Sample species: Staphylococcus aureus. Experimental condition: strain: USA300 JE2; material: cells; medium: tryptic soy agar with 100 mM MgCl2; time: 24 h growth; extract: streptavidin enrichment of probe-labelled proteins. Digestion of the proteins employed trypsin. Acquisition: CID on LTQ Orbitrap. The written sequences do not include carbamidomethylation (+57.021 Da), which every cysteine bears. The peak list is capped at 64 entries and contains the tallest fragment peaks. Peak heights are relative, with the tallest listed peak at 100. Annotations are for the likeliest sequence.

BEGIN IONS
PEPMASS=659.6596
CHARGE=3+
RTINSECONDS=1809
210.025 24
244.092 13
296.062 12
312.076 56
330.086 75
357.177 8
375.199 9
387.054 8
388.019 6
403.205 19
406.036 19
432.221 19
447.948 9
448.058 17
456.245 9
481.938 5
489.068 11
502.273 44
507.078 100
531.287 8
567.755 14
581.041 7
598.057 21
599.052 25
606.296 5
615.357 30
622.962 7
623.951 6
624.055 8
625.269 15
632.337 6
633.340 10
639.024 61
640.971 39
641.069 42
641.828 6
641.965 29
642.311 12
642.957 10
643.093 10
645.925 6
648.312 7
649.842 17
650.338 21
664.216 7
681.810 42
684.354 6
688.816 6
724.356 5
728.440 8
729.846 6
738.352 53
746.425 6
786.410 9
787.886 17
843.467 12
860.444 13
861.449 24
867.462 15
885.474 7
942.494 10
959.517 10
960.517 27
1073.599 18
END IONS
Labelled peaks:
y3 +NNR	403.205
y4 +V	502.273
y5 +I	615.357
y6 +L	728.440
y7 +D	843.467
b10++	567.755
b11++ +D	625.269
b12++ +L	681.810
b13++ +I	738.352
b14++ +V	787.886
int QDL	357.177
Best hit: VGAHYPSMYQDLIVNNR (prob. 0.90)
Elemental formula: C87H133N25O26S | Mass error: -0.2 ppm | Backbone bonds with an ion: 5 of 16